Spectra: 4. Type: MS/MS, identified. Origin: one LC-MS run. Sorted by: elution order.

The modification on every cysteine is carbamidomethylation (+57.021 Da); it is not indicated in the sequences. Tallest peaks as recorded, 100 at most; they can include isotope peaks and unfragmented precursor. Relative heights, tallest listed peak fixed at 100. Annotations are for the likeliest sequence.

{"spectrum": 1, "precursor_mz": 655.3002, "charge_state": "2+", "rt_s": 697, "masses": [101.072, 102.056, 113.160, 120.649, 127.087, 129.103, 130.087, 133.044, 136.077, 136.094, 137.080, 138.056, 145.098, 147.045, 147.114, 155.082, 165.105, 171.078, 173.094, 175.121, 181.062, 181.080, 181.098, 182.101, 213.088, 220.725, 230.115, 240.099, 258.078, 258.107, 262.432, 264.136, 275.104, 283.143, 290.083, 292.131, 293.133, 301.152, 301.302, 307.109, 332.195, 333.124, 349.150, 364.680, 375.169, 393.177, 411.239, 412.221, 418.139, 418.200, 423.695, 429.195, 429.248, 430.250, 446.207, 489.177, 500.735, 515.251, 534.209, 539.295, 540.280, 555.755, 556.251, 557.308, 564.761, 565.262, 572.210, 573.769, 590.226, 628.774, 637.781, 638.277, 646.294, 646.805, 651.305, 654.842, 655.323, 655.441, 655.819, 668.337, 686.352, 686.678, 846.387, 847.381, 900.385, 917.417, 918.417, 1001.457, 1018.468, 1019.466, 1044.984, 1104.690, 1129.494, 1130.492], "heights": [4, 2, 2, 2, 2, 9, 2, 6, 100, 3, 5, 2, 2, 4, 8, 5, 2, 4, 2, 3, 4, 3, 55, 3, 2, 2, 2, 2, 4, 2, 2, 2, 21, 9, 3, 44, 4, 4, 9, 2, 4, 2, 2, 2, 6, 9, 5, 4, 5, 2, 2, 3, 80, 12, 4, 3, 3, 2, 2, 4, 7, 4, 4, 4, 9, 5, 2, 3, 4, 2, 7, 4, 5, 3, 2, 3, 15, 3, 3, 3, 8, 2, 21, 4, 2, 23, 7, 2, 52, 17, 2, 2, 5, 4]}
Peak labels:
Q immonium: 101.072
E immonium: 102.056
int. PG-CO: 127.087
y(1)-H2O: 129.103
y(1)-NH3: 130.087
C(cam) immonium: 133.044
Y immonium: 136.077
Y immonium 13C: 137.080
int. TA-CO: 145.098
y(1): 147.114
int. PG: 155.082
int. TA: 173.094
int. QT: 230.115
a(2): 264.136
b(2)-NH3: 275.104
int. QPG: 283.143
int. CE: 290.083
b(2): 292.131
b(2) 13C: 293.133
int. QTA: 301.152
y(3): 332.195
int. TAC: 333.124
b(3)-H2O: 375.169
b(3): 393.177
y(4)-H2O: 411.239
y(4)-NH3: 412.221
int. CEQ: 418.139
y(7)++: 423.695
y(4): 429.248
y(4) 13C: 430.250
b(4)-H2O: 446.207
int. ACEQ: 489.177
y(9)-H2O++: 500.735
y(5)-NH3: 540.280
y(5): 557.308
y(10)-H2O++: 564.761
y(10)-H2O++ 13C: 565.262
y(10)++: 573.769
prec-H2O++: 646.294
y(6)-H2O: 668.337
y(6): 686.352
y(7): 846.387
y(8)-NH3: 900.385
y(8): 917.417
y(8) 13C: 918.417
y(9): 1018.468
y(9) 13C: 1019.466
y(10)-NH3: 1129.494
y(10)-NH3 13C: 1130.492
Candidates:
#1 YQTACEQPGQK	0.99
Mods: only the fixed ones; Monoisotopic mass: 1308.5769 Da; Stretches of unproven order: G9-Q10

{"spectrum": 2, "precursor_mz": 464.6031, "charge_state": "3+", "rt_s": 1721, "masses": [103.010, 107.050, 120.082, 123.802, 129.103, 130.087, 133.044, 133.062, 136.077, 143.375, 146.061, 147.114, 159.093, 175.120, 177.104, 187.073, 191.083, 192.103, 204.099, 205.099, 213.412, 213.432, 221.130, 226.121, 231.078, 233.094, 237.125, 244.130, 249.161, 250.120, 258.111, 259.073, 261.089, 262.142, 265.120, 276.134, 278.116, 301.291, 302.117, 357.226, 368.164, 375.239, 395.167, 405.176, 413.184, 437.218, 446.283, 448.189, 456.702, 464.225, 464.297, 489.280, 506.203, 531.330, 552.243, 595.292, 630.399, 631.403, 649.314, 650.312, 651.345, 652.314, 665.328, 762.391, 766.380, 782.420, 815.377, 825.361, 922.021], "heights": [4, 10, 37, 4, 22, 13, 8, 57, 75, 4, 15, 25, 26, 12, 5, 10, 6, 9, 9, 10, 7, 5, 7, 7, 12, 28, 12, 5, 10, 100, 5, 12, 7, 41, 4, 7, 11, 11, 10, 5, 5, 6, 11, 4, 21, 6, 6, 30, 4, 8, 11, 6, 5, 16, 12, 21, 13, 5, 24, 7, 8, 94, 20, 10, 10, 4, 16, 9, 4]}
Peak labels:
F immonium: 120.082
C(cam) immonium: 133.044
y(1): 175.120
b(3)-H2O: 357.226
b(3): 375.239
y(4): 489.280
b(5): 531.330
b(6): 630.399
b(6) 13C: 631.403
y(5): 649.314
y(5) 13C: 650.312
y(6): 762.391
Candidates:
#1 KFVGVVLCNSLR	0.90
Mods: only the fixed ones; Monoisotopic mass: 1390.7755 Da; Stretches of unproven order: K1-V3, G4-V5, N9-L11
Probably mixed in: YTLDFDR, 2+, precursor 465.22. Ions: b(2) 265.120, y(3) 437.218, y(4) 552.243, y(5) 665.328, y(6) 766.380

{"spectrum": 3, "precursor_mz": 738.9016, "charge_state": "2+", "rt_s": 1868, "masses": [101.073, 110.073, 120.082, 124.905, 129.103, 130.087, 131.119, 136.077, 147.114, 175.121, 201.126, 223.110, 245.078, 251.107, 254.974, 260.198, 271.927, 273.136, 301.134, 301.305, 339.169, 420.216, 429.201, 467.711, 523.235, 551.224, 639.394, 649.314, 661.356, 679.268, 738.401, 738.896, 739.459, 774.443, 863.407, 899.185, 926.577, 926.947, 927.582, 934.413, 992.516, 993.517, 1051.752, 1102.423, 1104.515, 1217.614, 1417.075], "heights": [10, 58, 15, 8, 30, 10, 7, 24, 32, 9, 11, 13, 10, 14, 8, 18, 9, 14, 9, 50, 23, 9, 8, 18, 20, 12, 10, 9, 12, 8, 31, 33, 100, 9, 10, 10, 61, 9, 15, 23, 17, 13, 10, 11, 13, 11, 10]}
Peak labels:
H immonium: 110.073
y(1)-H2O: 129.103
y(1)-NH3: 130.087
Y immonium: 136.077
y(1): 147.114
a(2): 223.110
b(2): 251.107
y(2): 260.198
a(4): 523.235
b(4): 551.224
y(9): 926.577
y(9) 13C: 927.582
b(10): 1104.515
b(11): 1217.614
Candidates:
#1 SYYHPTNLAGILK	0.90
Mods: none; Monoisotopic mass: 1475.7773 Da; Stretches of unproven order: S1-Y2, Y3-H4, P5-G10

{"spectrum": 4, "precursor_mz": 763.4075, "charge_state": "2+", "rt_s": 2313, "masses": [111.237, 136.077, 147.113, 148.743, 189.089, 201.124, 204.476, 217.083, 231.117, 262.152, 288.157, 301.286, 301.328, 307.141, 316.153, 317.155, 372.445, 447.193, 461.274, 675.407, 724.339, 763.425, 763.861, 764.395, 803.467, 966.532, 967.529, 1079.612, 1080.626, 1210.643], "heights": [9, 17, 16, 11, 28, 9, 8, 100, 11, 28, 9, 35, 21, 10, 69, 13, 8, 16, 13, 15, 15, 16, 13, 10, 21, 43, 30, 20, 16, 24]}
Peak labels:
Y immonium: 136.077
y(1): 147.113
a(2): 189.089
int. SL: 201.124
b(2): 217.083
int. VM: 231.117
a(3): 288.157
b(3): 316.153
b(3) 13C: 317.155
b(4): 447.193
y(4): 461.274
y(6): 675.407
y(7): 803.467
y(8): 966.532
y(8) 13C: 967.529
y(9): 1079.612
Candidates:
#1 SEVMLYQTINSLK	0.99
Mods: none; Monoisotopic mass: 1524.7858 Da; Stretches of unproven order: S1-E2, T8-I9, N10-L12

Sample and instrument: Taxon: Homo sapiens. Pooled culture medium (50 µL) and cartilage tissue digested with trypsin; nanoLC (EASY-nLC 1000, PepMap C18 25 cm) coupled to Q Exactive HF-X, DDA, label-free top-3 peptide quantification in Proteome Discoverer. Sample details: material: explant culture medium; clinical group: normal (Collins grade 0-1); treatment: mechanical injury + TNF-alpha/IL-6/sIL-6R; dose: 60% strain impact; 25 ng/mL TNF-alpha + 50 ng/mL IL-6 + 250 ng/mL sIL-6R; time: pooled medium days 3-21; medium: low-glucose phenol red-free DMEM. The digestion used trypsin. Note that the data were acquired on Q Exactive HF-X with HCD fragmentation.